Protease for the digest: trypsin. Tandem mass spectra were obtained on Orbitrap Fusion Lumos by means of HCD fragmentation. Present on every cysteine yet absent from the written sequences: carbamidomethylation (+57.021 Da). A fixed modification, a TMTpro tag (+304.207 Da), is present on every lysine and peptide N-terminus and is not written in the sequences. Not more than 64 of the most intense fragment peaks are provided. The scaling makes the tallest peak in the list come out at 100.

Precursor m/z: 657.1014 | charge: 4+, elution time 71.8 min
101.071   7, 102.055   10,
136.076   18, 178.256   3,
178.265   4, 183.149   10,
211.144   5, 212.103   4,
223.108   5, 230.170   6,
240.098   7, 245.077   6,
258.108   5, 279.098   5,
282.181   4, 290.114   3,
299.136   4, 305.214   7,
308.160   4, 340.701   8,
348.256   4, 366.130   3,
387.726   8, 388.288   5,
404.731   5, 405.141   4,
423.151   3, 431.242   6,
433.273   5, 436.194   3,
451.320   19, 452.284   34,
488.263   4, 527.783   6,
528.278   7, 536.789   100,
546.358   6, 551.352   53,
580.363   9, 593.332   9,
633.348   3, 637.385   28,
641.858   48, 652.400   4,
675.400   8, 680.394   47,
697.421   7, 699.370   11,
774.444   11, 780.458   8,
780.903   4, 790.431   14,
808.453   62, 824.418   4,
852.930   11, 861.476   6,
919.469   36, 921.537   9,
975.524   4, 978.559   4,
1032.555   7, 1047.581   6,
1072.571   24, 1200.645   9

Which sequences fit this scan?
{"FVEQLGSYDPLPNSHGEK": "99%"}

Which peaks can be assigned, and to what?
| m/z | ion |
|---|---|
| 451.320 | y1 |
| 580.363 | y2 |
| 637.385 | y3 |
| 774.444 | y4 |
| 387.726 | y4(2+) |
| 861.476 | y5 |
| 431.242 | y5(2+) |
| 975.524 | y6 |
| 488.263 | y6(2+) |
| 1072.571 | y7 |
| 536.789 | y7(2+) |
| 593.332 | y8(2+) |
| 641.858 | y9(2+) |
| 699.370 | y10(2+) |
| 780.903 | y11(2+) |
| 824.418 | y12(2+) |
| 852.930 | y13(2+) |
| 452.284 | b1 |
| 551.352 | b2 |
| 680.394 | b3 |
| 808.453 | b4 |
| 921.537 | b5 |
| 978.559 | b6 |
| 527.783 | y7-18(2+) |
| 528.278 | y7-17(2+) |
| 633.348 | y9-17(2+) |
| 1047.581 | b7-18 |
| 652.400 | a3 |
| 780.458 | a4 |
| 183.149 | internal PL-28 |
| 211.144 | internal PL |
| 212.103 | internal PN |
| 240.098 | internal EQ-18 |
| 258.108 | internal EQ |
| 279.098 | internal YD |
| 299.136 | internal PNS |
| 366.130 | internal SYD |
| 423.151 | internal GSYD |
| 436.194 | internal PNSH |
| 101.071 | Q immonium |
| 102.055 | E immonium |
| 136.076 | Y immonium |
| 305.214 | tag ion |

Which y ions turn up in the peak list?
y1, y2, y3, y4, y5, y6, y7, y8, y9, y10, y11, y12 and y13.

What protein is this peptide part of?
Small ribosomal subunit protein bS16m (Mrps16, Q9CPX7), residues 47 to 64.

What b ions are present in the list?
b1, b2, b3, b4, b5 and b6.

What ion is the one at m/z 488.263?
m/z 488.263 is identified as y6(2+), representing the last 6 residues (NSHGEK), charge 2+.